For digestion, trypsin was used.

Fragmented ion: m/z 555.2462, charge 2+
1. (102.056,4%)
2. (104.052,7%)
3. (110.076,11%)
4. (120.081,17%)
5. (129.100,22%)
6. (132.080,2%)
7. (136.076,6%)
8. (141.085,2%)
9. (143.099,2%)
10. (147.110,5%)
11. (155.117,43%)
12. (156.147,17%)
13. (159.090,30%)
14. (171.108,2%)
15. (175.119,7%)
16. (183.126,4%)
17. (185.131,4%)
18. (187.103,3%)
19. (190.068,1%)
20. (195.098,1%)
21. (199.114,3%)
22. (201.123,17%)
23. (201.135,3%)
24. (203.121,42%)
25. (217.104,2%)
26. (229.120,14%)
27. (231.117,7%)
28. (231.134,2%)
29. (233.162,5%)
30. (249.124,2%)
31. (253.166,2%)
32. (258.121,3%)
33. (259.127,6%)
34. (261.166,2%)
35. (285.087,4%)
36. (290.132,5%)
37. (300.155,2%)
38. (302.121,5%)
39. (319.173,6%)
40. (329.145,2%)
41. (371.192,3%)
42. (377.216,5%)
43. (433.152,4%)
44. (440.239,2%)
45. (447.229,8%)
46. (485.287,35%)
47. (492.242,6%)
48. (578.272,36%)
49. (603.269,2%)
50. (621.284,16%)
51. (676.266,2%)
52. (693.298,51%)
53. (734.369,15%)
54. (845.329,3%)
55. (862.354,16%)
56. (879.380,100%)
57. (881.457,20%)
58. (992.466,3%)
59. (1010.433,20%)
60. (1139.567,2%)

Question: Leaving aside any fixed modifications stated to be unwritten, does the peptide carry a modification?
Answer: No, none.

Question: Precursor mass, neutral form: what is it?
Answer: 1108.478 Da, from (m/z − 1.00728) × 2.

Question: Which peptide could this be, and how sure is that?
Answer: VMWDMQSGR
Confidence: 0.99

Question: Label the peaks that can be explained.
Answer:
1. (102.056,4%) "n/a"
2. (104.052,7%) "Imm-M"
3. (110.076,11%) "n/a"
4. (120.081,17%) "n/a"
5. (129.100,22%) "n/a"
6. (132.080,2%) "n/a"
7. (136.076,6%) "n/a"
8. (141.085,2%) "n/a"
9. (143.099,2%) "n/a"
10. (147.110,5%) "n/a"
11. (155.117,43%) "n/a"
12. (156.147,17%) "n/a"
13. (159.090,30%) "Imm-W"
14. (171.108,2%) "n/a"
15. (175.119,7%) "y(1)"
16. (183.126,4%) "n/a"
17. (185.131,4%) "n/a"
18. (187.103,3%) "n/a"
19. (190.068,1%) "n/a"
20. (195.098,1%) "n/a"
21. (199.114,3%) "n/a"
22. (201.123,17%) "n/a"
23. (201.135,3%) "n/a"
24. (203.121,42%) "a(2)"
25. (217.104,2%) "n/a"
26. (229.120,14%) "n/a"
27. (231.117,7%) "b(2)"
28. (231.134,2%) "n/a"
29. (233.162,5%) "n/a"
30. (249.124,2%) "n/a"
31. (253.166,2%) "n/a"
32. (258.121,3%) "n/a"
33. (259.127,6%) "n/a"
34. (261.166,2%) "n/a"
35. (285.087,4%) "n/a"
36. (290.132,5%) "n/a"
37. (300.155,2%) "n/a"
38. (302.121,5%) "n/a"
39. (319.173,6%) "y(3)"
40. (329.145,2%) "n/a"
41. (371.192,3%) "n/a"
42. (377.216,5%) "n/a"
43. (433.152,4%) "internal MWD"
44. (440.239,2%) "n/a"
45. (447.229,8%) "y(4)"
46. (485.287,35%) "n/a"
47. (492.242,6%) "n/a"
48. (578.272,36%) "y(5)"
49. (603.269,2%) "n/a"
50. (621.284,16%) "n/a"
51. (676.266,2%) "y(6)-NH3"
52. (693.298,51%) "y(6)"
53. (734.369,15%) "n/a"
54. (845.329,3%) "n/a"
55. (862.354,16%) "y(7)-NH3"
56. (879.380,100%) "y(7)"
57. (881.457,20%) "n/a"
58. (992.466,3%) "n/a"
59. (1010.433,20%) "n/a"
60. (1139.567,2%) "n/a"

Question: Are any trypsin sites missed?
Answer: Missed sites: 0.

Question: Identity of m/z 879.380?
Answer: m/z 879.380: y(7), the last 7 residues (WDMQSGR), charge 1+.

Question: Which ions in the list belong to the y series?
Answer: y1, y3, y4, y5, y6 and y7.

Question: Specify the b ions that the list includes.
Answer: b2.